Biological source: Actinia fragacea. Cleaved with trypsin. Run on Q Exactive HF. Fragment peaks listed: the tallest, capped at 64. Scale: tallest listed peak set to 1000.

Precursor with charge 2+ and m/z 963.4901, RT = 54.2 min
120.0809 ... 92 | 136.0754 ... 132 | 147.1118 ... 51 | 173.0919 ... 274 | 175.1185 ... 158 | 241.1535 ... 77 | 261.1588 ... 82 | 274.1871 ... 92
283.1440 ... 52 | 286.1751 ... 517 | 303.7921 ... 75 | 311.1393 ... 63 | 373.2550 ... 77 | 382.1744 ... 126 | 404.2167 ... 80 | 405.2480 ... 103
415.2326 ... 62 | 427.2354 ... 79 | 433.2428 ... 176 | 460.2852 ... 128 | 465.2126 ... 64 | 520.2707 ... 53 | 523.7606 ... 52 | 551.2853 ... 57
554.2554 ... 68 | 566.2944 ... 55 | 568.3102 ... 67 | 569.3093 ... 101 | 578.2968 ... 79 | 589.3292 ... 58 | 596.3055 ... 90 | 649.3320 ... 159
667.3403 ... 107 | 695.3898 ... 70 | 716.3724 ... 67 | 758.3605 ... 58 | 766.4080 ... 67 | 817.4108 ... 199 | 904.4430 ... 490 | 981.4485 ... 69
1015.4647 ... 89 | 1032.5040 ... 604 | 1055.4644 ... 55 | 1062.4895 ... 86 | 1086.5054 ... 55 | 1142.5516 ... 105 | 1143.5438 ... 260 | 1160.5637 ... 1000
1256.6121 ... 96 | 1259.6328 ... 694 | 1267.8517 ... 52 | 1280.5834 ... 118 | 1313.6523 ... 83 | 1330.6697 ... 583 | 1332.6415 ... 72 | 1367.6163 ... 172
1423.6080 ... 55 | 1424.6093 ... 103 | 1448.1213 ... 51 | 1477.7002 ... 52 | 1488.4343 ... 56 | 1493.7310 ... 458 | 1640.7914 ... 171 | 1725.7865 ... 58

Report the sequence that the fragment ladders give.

The precursor has m/z 963.4901 and charge 2+, which gives a neutral mass of 1924.966 Da.

The y series is read from the C-terminus and starts from water plus a proton (19.018):
y1 175.1185: +156.1007 = R
y2 274.1871: +99.0686 = V
y3 373.2550: +99.0679 = V
y4 460.2852: +87.0302 = S
y5 589.3292: +129.0440 = E
y7 817.4108: +228.0816 = a gap that fits M + P, or N + N (order open)
y8 904.4430: +87.0322 = S
y9 1032.5040: +128.0610 = Q
y10 1160.5637: +128.0597 = Q
y11 1259.6328: +99.0691 = V
y12 1330.6697: +71.0369 = A
y13 1493.7310: +163.0613 = Y
y14 1640.7914: +147.0604 = F
Whole peptide (MH+) minus the last y ion: 285.18 = a gap that this step does not resolve

b ladder as read from the N-terminus, with a proton (1.007) as the base:
b2 173.0919: +172.0846 = a gap that fits A + T (order open)
b3 286.1751: +113.0832 = L/I
b4 433.2428: +147.0677 = F
b5 596.3055: +163.0627 = Y
b6 667.3403: +71.0348 = A
b7 766.4080: +99.0677 = V

These steps get as far as <gap 172.0846>LFYAVQQS<gap 228.0816>ESVVR, leaving the gaps open. Each L may be isoleucine.

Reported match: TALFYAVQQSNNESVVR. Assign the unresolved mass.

The gap of 172.0846 is TA, calculated 172.085.
The gap of 228.0816 is NN, calculated 228.086.
Whole peptide: calculated 1924.964 Da, measured 1924.966.

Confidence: confident
Fragment assignments:
120.0809	F immonium
136.0754	Y immonium
173.0919	b2
175.1185	y1
261.1588	LF internal
274.1871	y2
283.1440	FY-CO internal
286.1751	b3
311.1393	FY internal
373.2550	y3
382.1744	FYA internal
405.2480	a4
415.2326	b4-H2O
433.2428	b4
460.2852	y4
568.3102	a5
578.2968	b5-H2O
589.3292	y5
596.3055	b5
649.3320	b6-H2O
667.3403	b6
766.4080	b7
817.4108	y7
904.4430	y8
1032.5040	y9
1142.5516	y10-H2O
1143.5438	y10-NH3
1160.5637	y10
1259.6328	y11
1313.6523	y12-NH3
1330.6697	y12
1493.7310	y13
1640.7914	y14